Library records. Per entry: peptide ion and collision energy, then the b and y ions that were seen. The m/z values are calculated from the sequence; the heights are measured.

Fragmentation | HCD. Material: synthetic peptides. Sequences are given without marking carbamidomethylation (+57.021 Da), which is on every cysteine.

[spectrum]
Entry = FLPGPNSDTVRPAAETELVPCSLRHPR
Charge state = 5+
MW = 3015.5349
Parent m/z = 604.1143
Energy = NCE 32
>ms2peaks
peak(511.769, 999) y8^2
peak(617.846, 378) y10^2
peak(561.303, 229) y9^2
peak(341.515, 126) y8^3
peak(682.367, 123) y11^2
peak(261.160, 113) b2
peak(732.891, 90) y12^2
peak(175.119, 79) y1
peak(868.449, 72) y15^2
peak(730.392, 65) y19^3
peak(887.117, 52) y24^3
peak(797.412, 44) y13^2
peak(797.745, 43) y21^3
peak(463.243, 41) y7^2
peak(768.734, 41) y20^3
peak(713.362, 37) b7
peak(272.172, 35) y2
peak(868.110, 34) y23^3
peak(409.231, 28) y3
peak(641.333, 27) b12^2
peak(1022.531, 21) y8
peak(827.415, 19) b16^2
peak(835.759, 19) y22^3
peak(374.538, 16) y9^3
peak(383.228, 15) y6^2
peak(592.807, 13) b11^2
peak(412.233, 11) y10^3
peak(283.169, 9) y4^2

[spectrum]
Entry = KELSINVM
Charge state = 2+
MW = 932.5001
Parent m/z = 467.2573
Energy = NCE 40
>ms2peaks
peak(150.058, 999) y1
peak(458.261, 314) b4
peak(571.345, 212) b5
peak(371.229, 199) b3
peak(685.388, 186) b6
peak(249.127, 172) y2
peak(258.145, 131) b2
peak(784.456, 23) b7
peak(392.732, 3) b7^2
peak(343.198, 3) b6^2

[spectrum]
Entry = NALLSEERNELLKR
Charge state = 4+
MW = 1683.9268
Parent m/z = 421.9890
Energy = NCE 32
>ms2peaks
peak(637.347, 999) y10^2
peak(693.889, 279) y11^2
peak(425.233, 195) y10^3
peak(529.309, 182) y8^2
peak(593.831, 169) y9^2
peak(175.119, 152) y1
peak(416.298, 121) y3
peak(462.928, 112) y11^3
peak(303.214, 70) y2
peak(186.087, 59) b2
peak(353.209, 56) y8^3
peak(464.788, 51) y7^2
peak(628.330, 48) b6
peak(396.223, 40) y9^3
peak(529.382, 28) y4
peak(299.171, 27) b3
peak(265.195, 26) y4^2
peak(755.915, 16) b13^2
peak(772.468, 13) y6
peak(208.653, 10) y3^2
peak(504.279, 6) b13^3
peak(658.425, 6) y5
peak(750.431, 5) y12^2
peak(310.194, 5) y7^3
peak(386.737, 4) y6^2
peak(499.287, 4) b5
peak(500.623, 4) y12^3

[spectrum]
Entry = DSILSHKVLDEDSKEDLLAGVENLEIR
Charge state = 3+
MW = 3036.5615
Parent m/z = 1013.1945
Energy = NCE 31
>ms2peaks
peak(1000.542, 999) y9
peak(929.505, 915) y8
peak(1113.626, 442) y10
peak(906.437, 297) b16^2
peak(962.979, 280) b17^2
peak(773.415, 227) y6
peak(1019.521, 210) b18^2
peak(288.203, 206) y2
peak(316.150, 199) b3
peak(781.420, 162) b7
peak(1226.710, 159) y11
peak(848.923, 155) b15^2
peak(1055.039, 149) b19^2
peak(784.402, 145) b14^2
peak(872.484, 143) y7
peak(1341.737, 136) y12
peak(1470.780, 129) y13
peak(880.489, 127) b8
peak(644.373, 125) y5
peak(1352.669, 120) b12
peak(1108.600, 117) b10
peak(993.573, 104) b9
peak(175.119, 104) y1
peak(843.457, 102) y15^2
peak(653.325, 72) b6
peak(1129.082, 68) y20^2
peak(1305.174, 61) y23^2
peak(429.234, 59) b4
peak(1193.129, 58) y21^2
peak(417.246, 57) y3
peak(965.492, 47) y17^2
peak(1079.547, 43) y19^2
peak(1439.701, 43) b13
peak(799.941, 42) y14^2
peak(1237.642, 41) b11
peak(1133.084, 36) b21^2
peak(530.330, 35) y4
peak(203.066, 35) b2
peak(676.838, 35) b12^2
peak(1261.658, 34) y22^2
peak(1083.550, 34) b20^2
peak(516.266, 33) b5
peak(720.354, 28) b13^2
peak(1361.717, 18) y24^2
peak(1197.605, 18) b22^2
peak(1254.627, 16) b23^2
peak(900.971, 15) y16^2
peak(1567.796, 15) b14
peak(1375.690, 15) b25^2
peak(1023.005, 13) y18^2
peak(619.325, 12) b11^2
peak(1685.907, 12) y15
peak(1598.875, 10) y14
peak(327.166, 9) b6^2
peak(554.803, 7) b10^2

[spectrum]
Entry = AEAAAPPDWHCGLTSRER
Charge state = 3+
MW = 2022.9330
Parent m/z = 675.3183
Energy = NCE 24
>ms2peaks
peak(805.878, 999) y13^2
peak(912.434, 439) y16^2
peak(841.397, 299) y14^2
peak(876.915, 205) y15^2
peak(201.087, 135) b2
peak(272.124, 127) b3
peak(651.312, 98) y10^2
peak(343.161, 95) b4
peak(414.198, 78) b5
peak(757.352, 73) y12^2
peak(708.826, 19) y11^2
peak(175.119, 17) y1

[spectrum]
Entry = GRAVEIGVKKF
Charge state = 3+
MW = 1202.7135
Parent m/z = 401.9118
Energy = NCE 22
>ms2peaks
peak(513.278, 999) b5
peak(346.229, 610) y6^2
peak(578.366, 494) y5
peak(289.687, 163) y5^2
peak(519.825, 162) b10^2
peak(384.235, 158) b4
peak(166.086, 114) y1
peak(422.276, 91) y3
peak(257.143, 80) b5^2
peak(691.450, 74) y6
peak(626.362, 71) b6
peak(521.345, 69) y4
peak(294.181, 67) y2
peak(683.383, 57) b7
peak(782.452, 31) b8
peak(313.685, 24) b6^2
peak(410.750, 19) y7^2
peak(910.547, 18) b9
peak(261.176, 17) y4^2
peak(495.803, 13) y9^2
peak(342.195, 11) b7^2
peak(214.130, 9) b2
peak(820.493, 6) y7
peak(391.730, 6) b8^2

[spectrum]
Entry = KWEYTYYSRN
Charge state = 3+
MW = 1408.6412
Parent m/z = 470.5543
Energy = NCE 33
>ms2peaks
peak(539.257, 999) y4
peak(133.061, 917) y1
peak(376.194, 678) y3
peak(702.321, 248) y5
peak(708.335, 145) b5
peak(607.287, 144) b4
peak(444.224, 129) b3
peak(315.182, 61) b2
peak(270.132, 56) y4^2
peak(871.398, 38) b6
peak(289.162, 36) y2
peak(351.664, 16) y5^2

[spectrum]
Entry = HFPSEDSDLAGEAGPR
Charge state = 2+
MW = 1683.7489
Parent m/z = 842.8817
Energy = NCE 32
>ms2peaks
peak(1400.629, 999) y14
peak(285.135, 613) b2
peak(770.416, 116) y8
peak(972.474, 115) y10
peak(1303.576, 82) y13
peak(700.818, 76) y14^2
peak(1087.501, 62) y11
peak(774.352, 59) y15^2
peak(400.230, 58) y4
peak(1547.697, 52) y15
peak(586.294, 42) y6
peak(657.331, 42) y7
peak(175.119, 32) y1
peak(1216.544, 22) y12
peak(1285.533, 21) b12
peak(329.193, 17) y3
peak(272.172, 15) y2
peak(529.273, 14) y5
peak(713.289, 13) b6
peak(915.348, 13) b8

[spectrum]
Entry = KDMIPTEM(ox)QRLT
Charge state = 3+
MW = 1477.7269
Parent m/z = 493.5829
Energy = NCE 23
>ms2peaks
peak(488.254, 999) b4
peak(496.247, 417) y8^2
peak(120.066, 309) y1
peak(664.345, 245) y5
peak(680.342, 222) b11^2
peak(517.309, 179) y4
peak(793.387, 113) y6
peak(332.676, 110) y5^2
peak(623.800, 92) b10^2
peak(686.354, 82) b6
peak(244.129, 70) b2
peak(389.251, 68) y3
peak(397.197, 55) y6^2
peak(815.397, 50) b7
peak(585.307, 40) b5
peak(293.157, 38) b5^2
peak(375.170, 37) b3
peak(894.435, 36) y7
peak(343.681, 28) b6^2
peak(233.150, 20) y2
peak(408.202, 17) b7^2
peak(447.721, 15) y7^2

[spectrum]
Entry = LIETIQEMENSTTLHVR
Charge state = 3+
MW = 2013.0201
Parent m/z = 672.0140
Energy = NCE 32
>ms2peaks
peak(227.175, 999) b2
peak(894.433, 688) y15^2
peak(927.501, 640) y8
peak(175.119, 580) y1
peak(411.246, 565) y3
peak(813.458, 543) y7
peak(1056.543, 382) y9
peak(827.451, 378) b7
peak(1187.584, 359) y10
peak(722.846, 353) y12^2
peak(1316.626, 332) y11
peak(829.912, 287) y14^2
peak(779.388, 275) y13^2
peak(274.187, 262) y2
peak(356.218, 260) b3
peak(726.426, 257) y6
peak(625.378, 250) y5
peak(524.330, 229) y4
peak(457.266, 207) b4
peak(658.817, 206) y11^2
peak(594.296, 187) y10^2
peak(1444.685, 134) y12

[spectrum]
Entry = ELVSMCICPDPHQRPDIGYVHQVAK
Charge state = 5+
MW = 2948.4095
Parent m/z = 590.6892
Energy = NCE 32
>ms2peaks
peak(582.313, 999) y15^3
peak(872.966, 572) y15^2
peak(706.350, 351) y18^3
peak(653.006, 349) y17^3
peak(243.134, 342) b2
peak(979.006, 218) y17^2
peak(147.113, 207) y1
peak(549.962, 184) y14^3
peak(755.910, 165) y13^2
peak(824.439, 148) y14^2
peak(218.150, 107) y2
peak(1059.021, 84) y18^2
peak(797.388, 73) y20^3
peak(159.113, 69) y3^2
peak(429.234, 66) b4
peak(317.218, 63) y3
peak(930.479, 54) y16^2
peak(445.277, 53) y4
peak(1014.573, 52) y9
peak(844.468, 49) y7
peak(681.404, 49) y6
peak(504.276, 47) y13^3
peak(691.881, 42) y12^2
peak(620.655, 41) y16^3
peak(342.202, 33) b3
peak(744.044, 30) y19^3
peak(291.672, 28) y5^2
peak(1226.653, 27) y11
peak(451.248, 26) y8^2

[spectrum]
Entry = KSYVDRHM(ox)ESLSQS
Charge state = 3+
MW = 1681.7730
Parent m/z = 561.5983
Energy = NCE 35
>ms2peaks
peak(681.827, 999) b11^2
peak(106.050, 923) y1
peak(725.343, 916) b12^2
peak(625.285, 905) b10^2
peak(593.293, 293) b5
peak(581.769, 243) b9^2
peak(234.108, 205) y2
peak(789.372, 198) b13^2
peak(517.248, 110) b8^2
peak(652.799, 85) y11^2
peak(216.134, 78) b2
peak(321.140, 62) y3
peak(443.730, 57) b7^2
peak(749.394, 39) b6
peak(886.453, 33) b7
peak(379.198, 29) b3
peak(375.201, 13) b6^2

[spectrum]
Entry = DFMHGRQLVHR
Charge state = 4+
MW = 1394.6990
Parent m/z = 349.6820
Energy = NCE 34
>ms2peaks
peak(334.862, 999) y8^3
peak(433.259, 911) y7^2
peak(175.119, 799) y1
peak(501.789, 730) y8^2
peak(312.178, 446) y2
peak(411.246, 162) y3
peak(378.542, 116) y9^3
peak(567.309, 71) y9^2
peak(156.593, 71) y2^2
peak(524.330, 52) y4
peak(652.389, 46) y5
peak(436.695, 37) b7^2
peak(263.103, 37) b2
peak(289.175, 32) y7^3
peak(404.749, 30) y6^2
peak(362.183, 25) b9^3
peak(206.127, 18) y3^2
peak(326.698, 11) y5^2